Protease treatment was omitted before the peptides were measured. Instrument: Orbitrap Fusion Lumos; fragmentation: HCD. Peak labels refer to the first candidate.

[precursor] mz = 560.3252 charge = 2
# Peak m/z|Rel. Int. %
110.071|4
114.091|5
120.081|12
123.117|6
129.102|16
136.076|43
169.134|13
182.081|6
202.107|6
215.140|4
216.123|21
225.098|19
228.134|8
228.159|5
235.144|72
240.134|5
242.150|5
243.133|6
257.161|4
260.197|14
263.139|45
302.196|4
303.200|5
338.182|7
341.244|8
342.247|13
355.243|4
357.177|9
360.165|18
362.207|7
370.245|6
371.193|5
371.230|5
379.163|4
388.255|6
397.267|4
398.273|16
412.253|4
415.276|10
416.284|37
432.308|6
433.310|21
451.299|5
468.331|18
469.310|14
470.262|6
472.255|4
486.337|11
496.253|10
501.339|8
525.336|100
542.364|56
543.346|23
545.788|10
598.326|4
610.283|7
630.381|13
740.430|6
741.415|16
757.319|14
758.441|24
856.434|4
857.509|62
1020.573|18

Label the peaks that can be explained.
260.197: y2, 388.255: y3, 501.339: y4, 630.381: y5, 758.441: y6, 857.509: y7, 1020.573: y8, 263.139: b2, 362.207: b3, 114.091: y1-H2O, 370.245: y3-H2O, 371.230: y3-NH3, 740.430: y6-H2O, 741.415: y6-NH3, 472.255: b4-H2O, 235.144: a2, 357.177: internal VQE, 371.193: internal QEL, 470.262: internal VQEL, 136.076: imm. Y

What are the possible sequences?
VYVQELQKL
ID confidence: firm, 99%
Not ruled out: none close

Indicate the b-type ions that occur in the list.
b2 and b3.

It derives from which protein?
Early endosome antigen 1 (EEA1, Q15075), residues 285 to 293.

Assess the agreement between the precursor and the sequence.
Theory gives m/z 560.3241; the error is then +2.0 ppm.

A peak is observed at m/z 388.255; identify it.
Ion y3 is the peak at m/z 388.255: the last 3 residues (QKL), charge 1+.